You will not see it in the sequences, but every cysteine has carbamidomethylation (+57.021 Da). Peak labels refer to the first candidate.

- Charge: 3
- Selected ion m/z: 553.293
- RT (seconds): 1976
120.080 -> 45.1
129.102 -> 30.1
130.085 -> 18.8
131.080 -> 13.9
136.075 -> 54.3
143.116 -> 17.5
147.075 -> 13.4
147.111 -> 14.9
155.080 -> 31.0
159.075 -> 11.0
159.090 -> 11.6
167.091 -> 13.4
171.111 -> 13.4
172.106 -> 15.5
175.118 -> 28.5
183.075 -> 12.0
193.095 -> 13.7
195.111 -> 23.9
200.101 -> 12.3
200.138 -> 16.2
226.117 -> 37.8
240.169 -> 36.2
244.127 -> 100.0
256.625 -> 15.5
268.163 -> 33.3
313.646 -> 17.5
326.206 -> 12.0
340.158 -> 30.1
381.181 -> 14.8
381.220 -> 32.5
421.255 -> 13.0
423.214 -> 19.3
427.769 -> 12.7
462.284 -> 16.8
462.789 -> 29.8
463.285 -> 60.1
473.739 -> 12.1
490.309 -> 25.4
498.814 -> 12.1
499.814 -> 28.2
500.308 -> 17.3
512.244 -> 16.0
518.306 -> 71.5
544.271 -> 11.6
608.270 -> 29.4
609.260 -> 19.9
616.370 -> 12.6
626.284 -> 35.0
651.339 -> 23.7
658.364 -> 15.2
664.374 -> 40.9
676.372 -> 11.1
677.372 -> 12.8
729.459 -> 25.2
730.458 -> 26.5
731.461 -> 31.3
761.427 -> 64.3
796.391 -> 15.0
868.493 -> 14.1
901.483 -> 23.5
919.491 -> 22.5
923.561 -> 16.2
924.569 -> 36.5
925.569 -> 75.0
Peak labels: y1+ +Q at 147.075 | y2+ +P at 244.127 | y3+ +H at 381.181 | y6+ +GLL at 664.374 | y7+ +P at 761.427 | y7++ at 381.220 | y9+ +GT at 919.491 | b2+ +QA at 200.101 | b5+ +SPQ at 512.244 | b6+ +N at 626.284 | b8+ +LG at 796.391 | y2-H2O+ at 226.117 | y9-H2O+ at 901.483 | y13-H2O++ at 677.372 | b2-NH3+ at 183.075 | b6-H2O+ at 608.270 | b6-NH3+ at 609.260 | a2+ at 172.106 | internal PGL at 268.163 | internal PQN at 340.158 | internal GLLH at 421.255 | internal PGLLH at 518.306
Hits: {"QASPQNLGTPGLLHPQ": "almost certain, 99%"}
Modifications: none; Matched intensity: 41%; Bonds covered: 10 of 15; Protein match: Multifunctional protein CAD (CAD, P27708); Taxon: Homo sapiens; Specificity: one end was not made by the enzyme; Order not fixed by the main ion series: Q1-A2, S3-Q5, G11-L13

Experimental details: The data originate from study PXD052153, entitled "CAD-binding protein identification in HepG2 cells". The sample was sourced from Homo sapiens. Recorded for this sample: strain: HepG2; material: cell lysate; genotype: stable expression of FLAG-tagged CAD; treatment: pull-down with bait FLAG-CAD; extract: anti-FLAG M2 affinity purification, on-bead tryptic digest. Digest: trypsin. Tandem mass spectra were obtained on Q Exactive by means of HCD fragmentation.